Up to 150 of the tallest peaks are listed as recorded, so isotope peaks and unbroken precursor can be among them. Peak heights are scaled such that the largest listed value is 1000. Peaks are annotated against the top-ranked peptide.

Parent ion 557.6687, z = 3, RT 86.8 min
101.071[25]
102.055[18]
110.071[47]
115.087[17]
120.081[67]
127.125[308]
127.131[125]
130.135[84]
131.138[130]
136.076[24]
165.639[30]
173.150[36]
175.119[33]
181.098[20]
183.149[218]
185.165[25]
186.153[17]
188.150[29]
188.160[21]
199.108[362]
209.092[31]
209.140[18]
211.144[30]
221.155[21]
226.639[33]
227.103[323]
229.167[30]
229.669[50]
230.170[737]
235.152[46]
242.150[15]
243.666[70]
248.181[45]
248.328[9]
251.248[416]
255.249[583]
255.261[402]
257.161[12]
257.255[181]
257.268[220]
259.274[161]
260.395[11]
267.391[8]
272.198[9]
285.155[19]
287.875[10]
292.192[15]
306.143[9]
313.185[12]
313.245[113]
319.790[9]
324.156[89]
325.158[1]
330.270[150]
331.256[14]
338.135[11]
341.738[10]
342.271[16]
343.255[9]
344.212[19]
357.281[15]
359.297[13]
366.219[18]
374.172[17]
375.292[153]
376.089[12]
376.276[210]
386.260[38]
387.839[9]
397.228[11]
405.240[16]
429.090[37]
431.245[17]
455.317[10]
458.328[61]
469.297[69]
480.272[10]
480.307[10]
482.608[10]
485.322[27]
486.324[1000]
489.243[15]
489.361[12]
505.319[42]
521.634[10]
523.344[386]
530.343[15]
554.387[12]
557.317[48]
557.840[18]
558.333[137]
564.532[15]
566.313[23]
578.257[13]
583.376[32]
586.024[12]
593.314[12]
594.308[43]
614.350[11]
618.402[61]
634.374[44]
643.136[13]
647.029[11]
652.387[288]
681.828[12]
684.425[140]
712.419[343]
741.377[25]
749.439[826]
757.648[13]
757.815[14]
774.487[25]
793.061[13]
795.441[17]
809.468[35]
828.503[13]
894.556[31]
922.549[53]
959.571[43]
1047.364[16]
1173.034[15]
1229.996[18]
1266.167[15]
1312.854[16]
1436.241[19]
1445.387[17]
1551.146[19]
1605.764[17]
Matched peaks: y1 376.276, y2 523.344, y3 652.387, y4 749.439, y6 959.571, b2 486.324, b2²⁺ 243.666, b3 583.376, b3²⁺ 292.192, b4 712.419, b5 809.468, b5²⁺ 405.240, b6 922.549, y3-H2O 634.374, y4-H2O²⁺ 366.219, b2-NH3 469.297, b2-NH3²⁺ 235.152, b8-NH3²⁺ 566.313, a1 330.270, a2 458.328, a4 684.425, a6 894.556, int PI-CO 183.149, int PE-CO 199.108, int PE-H2O 209.092, int PI 211.144, int PE 227.103, int PEP-H2O 306.143, int PEP 324.156, int PEF 374.172, imm. Q 101.071, imm. E 102.055, imm. F 120.081, whole tag 230.170, reporter 127.125, reporter 127.131, reporter 130.135, reporter 131.138, int PEP+i 325.158
Candidates:
1. K[TMT6plex]QPEPIPEFK[TMT6plex] (confidence 0.95)
Modified residues: a TMT 6/10/11-plex tag on K1 and a TMT 6/10/11-plex tag on K10 | Molecular formula: C73[13C]8H129N15[15N]2O20 | Theoretical neutral mass: 1669.9809 Da | Precursor mass error: +2.0 ppm | Explained intensity: 62% | Bond coverage: 8 of 9 | Source protein: NADPH--cytochrome P450 reductase (POR, A0A3Q2CN51) | Species: Cyprinodon variegatus | Order taken from the database: K1-Q2

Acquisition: The origin of the sample is Cyprinodon variegatus. Protein digestion was performed with trypsin. The measurements were made on LTQ Orbitrap Elite.